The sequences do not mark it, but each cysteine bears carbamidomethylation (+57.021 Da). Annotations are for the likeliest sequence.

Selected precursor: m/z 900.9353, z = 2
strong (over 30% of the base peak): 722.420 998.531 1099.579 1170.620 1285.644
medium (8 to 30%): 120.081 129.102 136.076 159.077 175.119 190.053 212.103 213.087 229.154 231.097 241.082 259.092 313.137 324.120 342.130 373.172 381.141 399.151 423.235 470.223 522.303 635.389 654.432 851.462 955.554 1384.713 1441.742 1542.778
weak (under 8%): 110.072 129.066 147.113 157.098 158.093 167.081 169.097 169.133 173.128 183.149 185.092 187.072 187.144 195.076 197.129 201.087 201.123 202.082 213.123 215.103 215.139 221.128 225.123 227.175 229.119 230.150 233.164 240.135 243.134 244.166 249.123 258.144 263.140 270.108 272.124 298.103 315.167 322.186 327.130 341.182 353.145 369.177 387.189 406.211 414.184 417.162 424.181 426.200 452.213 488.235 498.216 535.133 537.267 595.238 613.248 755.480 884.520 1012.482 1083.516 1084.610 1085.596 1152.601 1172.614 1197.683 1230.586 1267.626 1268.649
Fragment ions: 175.119 y1+ +R; 322.186 y2+ +F; 423.235 y3+ +T; 522.303 y4+ +V; 635.389 y5+ +L; 722.420 y6+ +S; 851.462 y7+ +E; 998.531 y8+ +F; 1099.579 y9+ +T; 1170.620 y10+ +A; 1285.644 y11+ +D; 1384.713 y12+ +V; 1441.742 y13+ +G; 1542.778 y14+ +T; 259.092 b2+ +EE; 417.162 b4+ +TG; 158.093 y1-NH3+; 406.211 y3-NH3+; 1152.601 y10-H2O+; 1267.626 y11-H2O+; 241.082 b2-H2O+; 342.130 b3-H2O+; 399.151 b4-H2O+; 498.216 b5-H2O+; 613.248 b6-H2O+; 231.097 a2+; 129.102 internal-GV-CO; 157.098 internal-GV; 159.077 internal-TG; 173.128 internal-SL-CO; 187.072 internal-DA; 201.123 internal-SL; 215.103 internal-VD; 221.128 internal-TF-CO; 240.135 internal-TGV-H2O; 249.123 internal-TF; 258.144 internal-TGV; 272.124 internal-GVD; 373.172 internal-TGVD; 387.189 internal-ETGV; 120.081 imm(F)
Best match: EETGVDATFESLVTFR, probability 99%
Modifications: none; Chemical formula: C79H121N19O29; Monoisotopic mass: 1799.8578 Da; Precursor error: -1.0 ppm; Cleavages seen: 14 of 15

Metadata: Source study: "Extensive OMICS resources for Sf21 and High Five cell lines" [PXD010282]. Species listed for the study: Spodoptera frugiperda and Trichoplusia ni. Sample details: strain: Sf21; material: cells; extract: tryptic peptides, high pH reversed-phase prefractionated; method: MaxQuant Andromeda peak list, HCD FTMS. Protein digestion was performed with trypsin. Peaks come from MaxQuant's processed lists, in which most multiply charged fragments are given as 1+.